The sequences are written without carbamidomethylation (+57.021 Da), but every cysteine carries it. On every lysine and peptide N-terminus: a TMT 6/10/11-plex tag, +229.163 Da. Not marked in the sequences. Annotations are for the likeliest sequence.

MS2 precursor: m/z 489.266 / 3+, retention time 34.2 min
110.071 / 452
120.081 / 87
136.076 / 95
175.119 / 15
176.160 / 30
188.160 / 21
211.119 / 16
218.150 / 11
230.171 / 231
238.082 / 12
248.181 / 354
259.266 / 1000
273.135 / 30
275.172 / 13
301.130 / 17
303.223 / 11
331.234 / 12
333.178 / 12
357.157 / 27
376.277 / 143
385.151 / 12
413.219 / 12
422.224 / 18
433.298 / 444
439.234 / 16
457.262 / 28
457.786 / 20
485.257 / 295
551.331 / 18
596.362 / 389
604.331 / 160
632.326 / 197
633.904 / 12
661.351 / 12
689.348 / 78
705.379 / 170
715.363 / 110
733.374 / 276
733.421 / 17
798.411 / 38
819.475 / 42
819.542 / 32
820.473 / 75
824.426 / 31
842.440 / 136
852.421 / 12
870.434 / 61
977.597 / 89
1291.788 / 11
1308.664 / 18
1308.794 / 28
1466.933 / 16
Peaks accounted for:
| m/z | ion |
|---|---|
| 376.28 | y1 |
| 433.30 | y2 |
| 596.36 | y3 |
| 733.42 | y4 |
| 485.26 | b3 |
| 632.33 | b4 |
| 733.37 | b5 |
| 870.43 | b6 |
| 715.36 | b5-H2O |
| 852.42 | b6-H2O |
| 457.26 | a3 |
| 604.33 | a4 |
| 705.38 | a5 |
| 842.44 | a6 |
| 273.14 | int HY-CO |
| 301.13 | int HY |
| 110.07 | imm(H) |
| 120.08 | imm(F) |
| 136.08 | imm(Y) |
| 230.17 | cleaved tag |
Peptide call: GN[-17.0265]TFTHYGK
Conf.: 0.70

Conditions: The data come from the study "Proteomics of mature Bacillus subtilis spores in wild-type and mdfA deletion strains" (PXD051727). Derived from Bacillus subtilis PY79. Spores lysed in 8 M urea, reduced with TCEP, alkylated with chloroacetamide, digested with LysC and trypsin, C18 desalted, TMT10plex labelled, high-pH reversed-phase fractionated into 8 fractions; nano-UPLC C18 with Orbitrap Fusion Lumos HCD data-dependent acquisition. Experimental condition: strain: PY79; material: mature spores; extract: high pH reversed-phase peptide fraction; fraction: 6. Digestion was done with trypsin.